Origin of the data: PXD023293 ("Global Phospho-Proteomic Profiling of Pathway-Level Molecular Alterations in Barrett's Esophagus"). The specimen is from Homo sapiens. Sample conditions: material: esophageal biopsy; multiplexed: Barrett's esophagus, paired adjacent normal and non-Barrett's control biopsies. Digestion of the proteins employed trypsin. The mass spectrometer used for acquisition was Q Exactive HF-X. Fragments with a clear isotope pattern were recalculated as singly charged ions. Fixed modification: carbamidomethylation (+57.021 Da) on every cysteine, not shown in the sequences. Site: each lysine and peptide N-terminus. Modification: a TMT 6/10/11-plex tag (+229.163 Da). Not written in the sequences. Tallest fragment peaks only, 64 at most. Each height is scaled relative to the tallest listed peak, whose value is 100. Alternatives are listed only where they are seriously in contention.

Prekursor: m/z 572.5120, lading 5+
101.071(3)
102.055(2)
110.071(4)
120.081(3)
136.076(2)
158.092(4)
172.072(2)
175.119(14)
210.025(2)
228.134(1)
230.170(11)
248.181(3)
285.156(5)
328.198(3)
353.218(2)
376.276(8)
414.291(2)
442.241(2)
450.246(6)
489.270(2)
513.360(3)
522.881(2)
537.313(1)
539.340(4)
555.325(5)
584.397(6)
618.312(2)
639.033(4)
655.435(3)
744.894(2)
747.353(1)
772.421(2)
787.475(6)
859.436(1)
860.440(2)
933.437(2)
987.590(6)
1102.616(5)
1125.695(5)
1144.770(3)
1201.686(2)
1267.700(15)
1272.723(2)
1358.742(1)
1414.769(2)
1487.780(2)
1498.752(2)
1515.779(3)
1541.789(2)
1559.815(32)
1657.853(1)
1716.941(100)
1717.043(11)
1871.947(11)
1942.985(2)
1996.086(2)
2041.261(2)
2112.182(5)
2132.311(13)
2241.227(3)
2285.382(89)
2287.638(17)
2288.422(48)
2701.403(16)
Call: MQEEVVRREEAAVDAQQQKR (confidence 0.90)
Mass error: +0.1 ppm
Explained intensity: 16%
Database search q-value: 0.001
Protein match: Plectin (PLEC, Q15149)
Location: 1534-1553
Neutral mass: 2857.524 Da
Peaks accounted for: 175.119 = y1, 987.590 = y6, 1102.616 = y7, 1201.686 = y8, 1272.723 = y9, 2112.182 = y16, 2241.227 = y17, 489.270 = b2, 618.312 = b3, 747.353 = b4, 1515.779 = b10, 1657.853 = b12, 1871.947 = b14, 1942.985 = b15, 158.092 = y1-NH3, 1996.086 = y15-NH3, 1498.752 = b10-NH3, 1487.780 = a10, 101.071 = Imm-Q, 102.055 = Imm-E, 230.170 = intact tag